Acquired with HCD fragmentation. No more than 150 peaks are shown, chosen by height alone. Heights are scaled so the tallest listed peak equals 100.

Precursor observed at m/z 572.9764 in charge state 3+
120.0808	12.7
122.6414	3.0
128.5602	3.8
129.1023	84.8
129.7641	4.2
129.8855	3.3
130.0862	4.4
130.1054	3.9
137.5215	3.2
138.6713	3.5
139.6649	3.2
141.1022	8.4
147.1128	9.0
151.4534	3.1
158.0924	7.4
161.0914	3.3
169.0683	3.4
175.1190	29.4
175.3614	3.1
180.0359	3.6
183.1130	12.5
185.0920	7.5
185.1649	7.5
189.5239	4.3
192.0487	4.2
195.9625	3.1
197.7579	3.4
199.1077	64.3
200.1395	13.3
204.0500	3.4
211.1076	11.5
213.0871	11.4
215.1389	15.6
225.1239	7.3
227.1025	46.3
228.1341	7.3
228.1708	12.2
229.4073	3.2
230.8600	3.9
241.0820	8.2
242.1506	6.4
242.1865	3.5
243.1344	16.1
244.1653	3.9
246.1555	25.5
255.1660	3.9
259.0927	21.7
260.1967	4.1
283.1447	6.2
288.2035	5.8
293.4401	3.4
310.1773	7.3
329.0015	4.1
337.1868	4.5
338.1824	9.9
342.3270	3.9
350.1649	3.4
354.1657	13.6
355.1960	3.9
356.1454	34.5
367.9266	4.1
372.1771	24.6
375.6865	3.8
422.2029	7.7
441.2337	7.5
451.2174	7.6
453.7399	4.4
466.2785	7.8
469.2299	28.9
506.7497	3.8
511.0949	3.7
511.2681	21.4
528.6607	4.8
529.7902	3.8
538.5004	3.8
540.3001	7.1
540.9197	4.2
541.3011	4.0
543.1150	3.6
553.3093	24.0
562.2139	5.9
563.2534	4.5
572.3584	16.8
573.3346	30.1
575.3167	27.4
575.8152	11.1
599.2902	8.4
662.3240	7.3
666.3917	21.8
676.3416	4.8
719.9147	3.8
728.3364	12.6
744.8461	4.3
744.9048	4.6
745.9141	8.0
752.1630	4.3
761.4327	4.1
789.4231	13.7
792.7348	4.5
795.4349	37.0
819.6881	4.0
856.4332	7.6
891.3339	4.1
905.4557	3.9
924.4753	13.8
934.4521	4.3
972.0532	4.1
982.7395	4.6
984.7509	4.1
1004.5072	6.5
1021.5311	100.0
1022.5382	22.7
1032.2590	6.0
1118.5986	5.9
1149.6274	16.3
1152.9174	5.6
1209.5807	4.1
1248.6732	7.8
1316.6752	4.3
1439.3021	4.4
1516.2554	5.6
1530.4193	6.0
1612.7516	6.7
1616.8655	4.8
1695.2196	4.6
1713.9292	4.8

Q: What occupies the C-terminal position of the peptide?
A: Arginine [R].

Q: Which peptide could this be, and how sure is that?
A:
1. PEELVKPEELSKYR, confident, 99%

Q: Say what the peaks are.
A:
y1-NH3: 158.0924
y1: 175.1190
a2: 199.1077
int EL-CO: 215.1389
int EL-H2O: 225.1239
b2: 227.1025
int VK: 228.1708
int EE-H2O: 241.0820
int EL: 243.1344
int EE: 259.0927
int KPE-H2O: 337.1868
y2: 338.1824
int EEL-H2O: 354.1657
int KPE: 355.1960
b3: 356.1454
int EEL: 372.1771
a4: 441.2337
b4-H2O: 451.2174
y7-H2O^2: 453.7399
y3: 466.2785
b4: 469.2299
y8^2: 511.2681
y4: 553.3093
y9^2: 575.3167
y9^2 M+1: 575.8152
y5: 666.3917
y12^2: 745.9141
y6: 795.4349
b8-NH3: 905.4557
y7: 924.4753
y8-NH3: 1004.5072
y8: 1021.5311
y8 M+1: 1022.5382
y9: 1149.6274